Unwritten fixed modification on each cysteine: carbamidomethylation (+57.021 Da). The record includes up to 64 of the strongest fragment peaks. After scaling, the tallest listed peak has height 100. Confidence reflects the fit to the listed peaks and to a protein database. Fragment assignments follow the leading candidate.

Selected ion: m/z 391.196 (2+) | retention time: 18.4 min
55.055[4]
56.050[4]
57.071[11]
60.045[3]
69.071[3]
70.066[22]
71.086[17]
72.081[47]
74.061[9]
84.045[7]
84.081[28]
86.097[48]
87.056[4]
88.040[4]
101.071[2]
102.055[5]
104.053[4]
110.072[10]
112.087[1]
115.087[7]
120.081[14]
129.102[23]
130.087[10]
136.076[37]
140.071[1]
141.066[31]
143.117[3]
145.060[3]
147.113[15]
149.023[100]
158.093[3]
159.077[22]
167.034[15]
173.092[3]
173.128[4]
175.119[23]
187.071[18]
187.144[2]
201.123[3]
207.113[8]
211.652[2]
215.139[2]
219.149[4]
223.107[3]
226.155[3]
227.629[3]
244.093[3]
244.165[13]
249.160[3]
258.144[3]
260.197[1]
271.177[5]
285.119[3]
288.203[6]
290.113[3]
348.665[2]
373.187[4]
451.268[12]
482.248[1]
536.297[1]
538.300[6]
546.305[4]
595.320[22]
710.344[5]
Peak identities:
- y1, 175.119
- y2, 288.203
- y3, 451.268
- y4, 538.300
- y5, 595.320
- y6, 710.344
- b2, 187.071
- b3, 244.093
- y1-NH3, 158.093
- y2-NH3, 271.177
- a2, 159.077
- Imm-S, 60.045
- Imm-L/I, 86.097
- Imm-D, 88.040
- Imm-R-NH3, 112.087
- Imm-Y, 136.076
Potential peptides:
1) ADGSYIR (99%)
PTMs: none | Molecular formula: C33H52N10O12 | Monoisotopic mass: 780.3766 Da | Intensity explained: 32% | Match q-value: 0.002 | Residues whose order the peaks leave open: none

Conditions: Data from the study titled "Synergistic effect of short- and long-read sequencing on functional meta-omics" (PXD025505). Proteins co-extracted from frozen feces (Qiagen AllPrep, APP buffer precipitation); 1 µg run into one SDS gel band, in-gel reduction, alkylation and trypsin digestion; nanoLC-MS/MS with a 120 min gradient on a Q Exactive HF, data-dependent top-10. The sample: organism: human gut metagenome; material: feces; clinical group: healthy; extract: protein fraction from sequential DNA/RNA/protein extraction, in-gel tryptic digest. Digestion: trypsin. The instrument was Q Exactive HF.